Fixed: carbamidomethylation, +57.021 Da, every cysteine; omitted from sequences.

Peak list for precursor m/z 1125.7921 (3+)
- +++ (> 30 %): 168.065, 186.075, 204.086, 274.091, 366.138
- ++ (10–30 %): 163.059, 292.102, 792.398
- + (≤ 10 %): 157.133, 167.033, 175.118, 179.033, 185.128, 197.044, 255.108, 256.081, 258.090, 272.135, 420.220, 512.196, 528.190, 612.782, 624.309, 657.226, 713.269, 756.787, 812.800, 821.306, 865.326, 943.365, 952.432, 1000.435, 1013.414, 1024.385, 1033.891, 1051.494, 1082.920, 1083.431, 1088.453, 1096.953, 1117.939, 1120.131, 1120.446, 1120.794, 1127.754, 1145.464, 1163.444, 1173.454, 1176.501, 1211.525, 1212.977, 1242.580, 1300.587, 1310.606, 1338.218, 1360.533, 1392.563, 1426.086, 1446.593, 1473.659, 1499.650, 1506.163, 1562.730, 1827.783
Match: DRPCQNGGQCHDSESSSYVCVCPAGFTGSR - firm, 99%
Chemical formula: C133H203N45O51S4; Error: -0.4 ppm; Intensity explained: 18%; Precursor neutral mass: 3374.354 Da; Stretches of unproven order: D1-R2, P3-Q9, H11-D12, P23-A24, G25-F26, T27-S29
Peak annotations: 175.118 (y1), 255.108 (b2-NH3), 272.135 (b2), 420.220 (y4), 512.196 (b4-NH3), 624.309 (y6), 713.269 (b12^2), 756.787 (b13^2), 792.398 (y8), 812.800 (b14-NH3^2), 821.306 (b14^2), 952.432 (y9), 1013.414 (b9), 1024.385 (b18-H2O^2), 1051.494 (y10), 1082.920 (b19^2), 1083.431 (b19^2 M+1), 1120.131 (precursor-NH3^3), 1173.454 (b10), 1211.525 (y11), 1310.606 (y12), 1473.659 (y13)

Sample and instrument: Enzyme used for proteolysis: trypsin. Frag. method: HCD.